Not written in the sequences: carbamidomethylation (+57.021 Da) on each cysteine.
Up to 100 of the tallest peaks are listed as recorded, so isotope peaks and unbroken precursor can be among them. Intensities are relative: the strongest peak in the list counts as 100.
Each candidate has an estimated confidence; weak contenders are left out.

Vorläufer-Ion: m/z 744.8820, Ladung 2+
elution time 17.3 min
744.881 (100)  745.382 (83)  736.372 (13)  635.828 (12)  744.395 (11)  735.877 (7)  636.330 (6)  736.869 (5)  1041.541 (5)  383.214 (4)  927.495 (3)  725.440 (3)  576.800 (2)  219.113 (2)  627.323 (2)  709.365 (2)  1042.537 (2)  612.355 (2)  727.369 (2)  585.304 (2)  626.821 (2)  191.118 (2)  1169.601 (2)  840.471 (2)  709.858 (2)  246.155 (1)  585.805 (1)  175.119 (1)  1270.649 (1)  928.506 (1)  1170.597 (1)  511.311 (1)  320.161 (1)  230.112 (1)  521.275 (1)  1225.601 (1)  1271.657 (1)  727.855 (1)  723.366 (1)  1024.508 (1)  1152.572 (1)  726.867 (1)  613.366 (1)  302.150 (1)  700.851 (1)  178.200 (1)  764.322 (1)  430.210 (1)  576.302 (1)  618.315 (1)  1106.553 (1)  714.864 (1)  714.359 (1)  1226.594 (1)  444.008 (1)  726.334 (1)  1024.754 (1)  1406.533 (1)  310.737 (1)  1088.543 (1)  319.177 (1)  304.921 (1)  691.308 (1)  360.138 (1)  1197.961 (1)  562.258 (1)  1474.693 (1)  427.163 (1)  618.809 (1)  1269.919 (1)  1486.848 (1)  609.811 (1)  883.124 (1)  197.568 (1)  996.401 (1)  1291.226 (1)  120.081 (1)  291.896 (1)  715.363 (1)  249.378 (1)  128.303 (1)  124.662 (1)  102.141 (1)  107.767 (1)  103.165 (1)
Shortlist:
1) AFTQNSDLTKHAR	secure
Formula: C63H101N21O21
Theoretical neutral mass: 1487.7481 Da
Bond coverage: 12 of 12
Precursor neutral mass: 1487.749 Da
Stretches of unproven order: none
Fragment annotation:
m/z 120.081: immonium F
m/z 175.119: y1
m/z 191.118: a2
m/z 219.113: b2
m/z 230.112: TQ internal
m/z 246.155: y2
m/z 302.150: b3-H2O
m/z 320.161: b3
m/z 383.214: y3
m/z 430.210: b4-H2O
m/z 511.311: y4
m/z 521.275: y9++
m/z 562.258: b5
m/z 576.302: y10-H2O++
m/z 585.304: y10++
m/z 585.805: y10++ M+1
m/z 612.355: y5
m/z 626.821: y11-H2O++
m/z 627.323: y11-H2O++ M+1
m/z 635.828: y11++
m/z 636.330: y11++ M+1
m/z 700.851: y12-NH3++
m/z 709.365: y12++
m/z 725.440: y6
m/z 735.877: p-H2O++
m/z 736.372: p-NH3++
m/z 736.869: p-NH3++ M+1
m/z 744.881: p++
m/z 745.382: p++ M+1
m/z 764.322: b7
m/z 840.471: y7
m/z 927.495: y8
m/z 928.506: y8 M+1
m/z 1024.508: y9-NH3
m/z 1041.541: y9
m/z 1042.537: y9 M+1
m/z 1088.543: b10-H2O
m/z 1106.553: b10
m/z 1152.572: y10-NH3
m/z 1169.601: y10
m/z 1170.597: y10 M+1
m/z 1225.601: b11-H2O
m/z 1226.594: b11-H2O M+1
m/z 1270.649: y11
m/z 1271.657: y11 M+1

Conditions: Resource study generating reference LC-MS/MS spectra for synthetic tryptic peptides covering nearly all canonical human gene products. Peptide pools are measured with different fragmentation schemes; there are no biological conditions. Sample conditions: run type: standard. Fragmented using HCD. The peptides are synthetic standards.